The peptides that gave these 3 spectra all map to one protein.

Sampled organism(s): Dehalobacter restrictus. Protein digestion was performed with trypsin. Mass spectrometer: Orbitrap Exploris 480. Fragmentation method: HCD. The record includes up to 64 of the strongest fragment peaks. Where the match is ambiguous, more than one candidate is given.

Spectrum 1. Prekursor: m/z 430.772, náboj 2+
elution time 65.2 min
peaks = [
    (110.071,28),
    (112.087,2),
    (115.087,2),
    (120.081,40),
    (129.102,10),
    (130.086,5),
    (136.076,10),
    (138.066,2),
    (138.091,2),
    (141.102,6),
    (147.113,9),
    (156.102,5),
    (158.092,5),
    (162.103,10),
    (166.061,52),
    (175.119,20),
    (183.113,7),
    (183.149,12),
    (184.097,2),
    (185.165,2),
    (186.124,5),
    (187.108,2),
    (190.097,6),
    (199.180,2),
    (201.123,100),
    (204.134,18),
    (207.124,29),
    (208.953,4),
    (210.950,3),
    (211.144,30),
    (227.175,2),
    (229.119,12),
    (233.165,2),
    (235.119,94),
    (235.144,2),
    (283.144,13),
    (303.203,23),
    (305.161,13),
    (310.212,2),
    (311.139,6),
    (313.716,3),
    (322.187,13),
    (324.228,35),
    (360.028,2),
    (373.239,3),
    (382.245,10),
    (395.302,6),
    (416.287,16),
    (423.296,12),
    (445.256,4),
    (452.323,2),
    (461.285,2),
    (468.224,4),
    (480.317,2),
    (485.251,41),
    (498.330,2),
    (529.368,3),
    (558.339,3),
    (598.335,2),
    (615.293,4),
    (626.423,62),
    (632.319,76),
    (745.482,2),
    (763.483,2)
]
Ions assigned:
147.113: y1 +K
204.134: y2 +G
303.203: y3 +V
416.287: y4 +I
529.368: y5 +I
626.423: y6 +P
313.716: y6^2
763.483: y7 +H
382.245: y7^2
235.119: b2 +PH
445.256: b4 +PI
558.339: b5 +I
129.102: y1-H2O
130.086: y1-NH3
186.124: y2-H2O
187.108: y2-NH3
207.124: a2
324.228: int(PII)
423.296: int(PIIV)
461.285: int(HPII)
480.317: int(PIIVG)
110.071: H immonium
Peptide: PHPIIVGK
Reliability: confident, 99%
Next best: n/a

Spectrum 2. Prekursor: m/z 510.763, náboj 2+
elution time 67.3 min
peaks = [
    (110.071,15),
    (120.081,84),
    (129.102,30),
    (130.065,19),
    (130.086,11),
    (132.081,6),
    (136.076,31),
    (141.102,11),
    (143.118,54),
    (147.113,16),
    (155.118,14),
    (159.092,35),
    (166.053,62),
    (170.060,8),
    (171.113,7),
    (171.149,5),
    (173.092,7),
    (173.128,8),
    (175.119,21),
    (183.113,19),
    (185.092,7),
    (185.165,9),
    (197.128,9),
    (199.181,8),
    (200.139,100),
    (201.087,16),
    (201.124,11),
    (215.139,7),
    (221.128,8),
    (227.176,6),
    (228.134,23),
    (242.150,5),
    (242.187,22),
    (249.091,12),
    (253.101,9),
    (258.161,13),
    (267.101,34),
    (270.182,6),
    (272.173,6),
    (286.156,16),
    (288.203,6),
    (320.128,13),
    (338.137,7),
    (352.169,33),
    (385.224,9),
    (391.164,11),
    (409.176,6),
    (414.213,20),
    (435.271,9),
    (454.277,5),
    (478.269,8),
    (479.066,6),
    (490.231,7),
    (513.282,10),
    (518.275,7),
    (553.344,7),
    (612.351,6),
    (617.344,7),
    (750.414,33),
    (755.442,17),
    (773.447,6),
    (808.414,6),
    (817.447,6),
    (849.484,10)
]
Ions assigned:
166.053: y1 +M(ox)
267.101: y2 +T
338.137: y3 +A
409.176: y4 +A
228.134: b2 +NI
414.213: b3 +W
513.282: b4 +V
612.351: b5 +V
249.091: y2-H2O
320.128: y3-H2O
391.164: y4-H2O
490.231: y5-H2O
200.139: a2
242.150: int(VAA)
270.182: int(VVA)
385.224: int(WVV)
159.092: W immonium
Peptide: NIWVVAATM(ox)
Reliability: confident, 99%
Next best: n/a

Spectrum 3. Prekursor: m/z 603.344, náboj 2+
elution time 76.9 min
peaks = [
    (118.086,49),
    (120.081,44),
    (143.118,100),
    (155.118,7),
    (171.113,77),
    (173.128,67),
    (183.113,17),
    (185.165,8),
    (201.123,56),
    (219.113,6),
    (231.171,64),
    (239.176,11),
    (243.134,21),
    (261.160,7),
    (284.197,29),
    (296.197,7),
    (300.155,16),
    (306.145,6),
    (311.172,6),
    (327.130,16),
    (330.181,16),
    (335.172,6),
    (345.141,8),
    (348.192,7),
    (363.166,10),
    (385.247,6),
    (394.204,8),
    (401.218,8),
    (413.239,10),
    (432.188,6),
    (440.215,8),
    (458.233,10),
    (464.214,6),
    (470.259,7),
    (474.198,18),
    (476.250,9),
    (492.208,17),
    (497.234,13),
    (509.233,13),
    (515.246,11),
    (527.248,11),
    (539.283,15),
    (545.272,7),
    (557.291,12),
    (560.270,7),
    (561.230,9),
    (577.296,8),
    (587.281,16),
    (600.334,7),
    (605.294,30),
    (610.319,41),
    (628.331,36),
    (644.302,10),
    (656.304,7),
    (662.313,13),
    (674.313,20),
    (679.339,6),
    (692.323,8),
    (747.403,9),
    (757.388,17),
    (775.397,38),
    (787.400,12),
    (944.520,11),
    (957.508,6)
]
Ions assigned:
118.086: y1 +V
231.171: y2 +L
171.113: b2 +AV
284.197: b3 +I
413.239: b4 +E
470.259: b5 +G
557.291: b6 +S
628.331: b7 +A
775.397: b8 +F
539.283: b6-H2O
610.319: b7-H2O
757.388: b8-H2O
957.508: b10-H2O
143.118: a2
385.247: a4
600.334: a7
747.403: a8
173.128: int(LS-CO)
183.113: int(LS-H2O)
201.123: int(LS)
219.113: int(AF)
243.134: int(IE)
261.160: int(FL)
300.155: int(IEG)
306.145: int(SAF)
330.181: int(FLS-H2O)
345.141: int(EGSA)
348.192: int(FLS)
363.166: int(GSAF)
120.081: F immonium
Peptide: AVIEGSAFLSLV
Reliability: confident, 99%
Next best: n/a

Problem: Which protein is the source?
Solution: Pyridoxamine 5'-phosphate oxidase family protein (GQ588_10300, A0A857DJ64).

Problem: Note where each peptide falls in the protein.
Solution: AVIEGSAFLSLV (9-20), PHPIIVGK (28-35), NIWVVAATM (62-70).

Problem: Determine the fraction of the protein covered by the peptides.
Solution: Sequence coverage: 29/101 residues, 29%.